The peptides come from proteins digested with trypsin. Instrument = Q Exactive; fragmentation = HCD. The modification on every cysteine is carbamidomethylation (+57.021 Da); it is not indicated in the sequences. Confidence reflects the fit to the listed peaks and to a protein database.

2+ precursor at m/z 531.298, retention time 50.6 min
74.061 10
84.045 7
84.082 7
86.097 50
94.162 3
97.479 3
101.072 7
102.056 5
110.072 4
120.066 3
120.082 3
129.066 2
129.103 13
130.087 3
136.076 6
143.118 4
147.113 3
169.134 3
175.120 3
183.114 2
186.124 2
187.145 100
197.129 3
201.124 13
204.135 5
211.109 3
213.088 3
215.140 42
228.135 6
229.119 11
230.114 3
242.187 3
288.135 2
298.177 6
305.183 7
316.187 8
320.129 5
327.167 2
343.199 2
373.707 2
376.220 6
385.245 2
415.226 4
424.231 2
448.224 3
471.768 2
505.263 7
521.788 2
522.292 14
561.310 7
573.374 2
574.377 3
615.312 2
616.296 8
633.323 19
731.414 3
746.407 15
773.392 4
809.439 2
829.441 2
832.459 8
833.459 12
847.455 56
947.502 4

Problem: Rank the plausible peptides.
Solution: TLTLQEATGK (near certain)

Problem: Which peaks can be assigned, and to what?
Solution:
147.11: y1
204.14: y2
305.18: y3
376.22: y4
505.26: y5
633.32: y6
746.41: y7
373.71: y7 2+
847.46: y8
424.23: y8 2+
215.14: b2
316.19: b3
129.10: y1-H2O
130.09: y1-NH3
186.12: y2-H2O
615.31: y6-H2O
616.30: y6-NH3
829.44: y8-H2O
415.23: y8-H2O 2+
471.77: y9-H2O 2+
197.13: b2-H2O
298.18: b3-H2O
74.06: a1
187.15: a2
522.29: precursor-H2O 2+
230.11: internal ATG
343.20: internal TLQ
84.05: immonium E-H2O
84.08: immonium K-NH3
86.10: immonium L/I
101.07: immonium Q
102.06: immonium E

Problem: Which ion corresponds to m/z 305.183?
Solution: The peak at m/z 305.183 is assigned to y3, which represents the last 3 residues (TGK), charge 1+.

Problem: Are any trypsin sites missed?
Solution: The peptide contains none.

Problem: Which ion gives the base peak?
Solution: m/z 187.145 is identified as a2, representing the first 2 residues (TL), charge 1+, minus CO.

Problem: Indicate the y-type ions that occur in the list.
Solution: y1, y2, y3, y4, y5, y6, y7 and y8.